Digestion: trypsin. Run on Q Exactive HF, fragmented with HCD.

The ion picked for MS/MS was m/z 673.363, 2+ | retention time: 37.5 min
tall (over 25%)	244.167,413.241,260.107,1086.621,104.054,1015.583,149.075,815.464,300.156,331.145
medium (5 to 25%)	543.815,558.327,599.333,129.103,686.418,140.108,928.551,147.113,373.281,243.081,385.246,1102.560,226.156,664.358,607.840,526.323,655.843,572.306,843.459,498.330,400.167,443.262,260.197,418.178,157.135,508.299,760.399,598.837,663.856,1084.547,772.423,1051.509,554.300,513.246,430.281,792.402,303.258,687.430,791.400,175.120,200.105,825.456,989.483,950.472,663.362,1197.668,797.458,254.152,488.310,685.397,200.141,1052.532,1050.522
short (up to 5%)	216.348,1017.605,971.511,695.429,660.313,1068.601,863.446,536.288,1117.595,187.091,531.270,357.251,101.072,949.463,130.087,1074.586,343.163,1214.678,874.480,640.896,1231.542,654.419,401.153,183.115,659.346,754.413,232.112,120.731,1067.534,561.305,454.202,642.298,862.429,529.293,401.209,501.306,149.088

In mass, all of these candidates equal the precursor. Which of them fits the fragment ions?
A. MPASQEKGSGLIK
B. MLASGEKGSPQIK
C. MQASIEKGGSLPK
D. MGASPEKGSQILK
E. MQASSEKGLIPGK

Option C. Matched fragment ions of the b and y series: 5 for A, 4 for B, 19 for C, 8 for D and 11 for E.

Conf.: confident
Fragment ions: Q immonium at 101.072, M immonium at 104.054, y1-H2O at 129.103, y1-NH3 at 130.087, y1 at 147.113, internal-QA at 200.105, y2-H2O at 226.156, a2 at 232.112, b2-NH3 at 243.081, y2 at 244.167, b2 at 260.107, b3 at 331.145, y3 at 357.251, b4-H2O at 400.167, b4-NH3 at 401.153, b4 at 418.178, y5 at 501.306, y10++ at 508.299, b5-H2O at 513.246, y11++ at 543.815, y6 at 558.327, y12-H2O++ at 598.837, y12-NH3++ at 599.333, y12++ at 607.840, b6-H2O at 642.298, parent-H2O++ at 664.358, y7 at 686.418, y8-H2O at 797.458, y8 at 815.464, y9 at 928.551, b10 at 989.483, y10 at 1015.583, y11-H2O at 1068.601, b11-H2O at 1084.547, y11 at 1086.621, b11 at 1102.560, y12 at 1214.678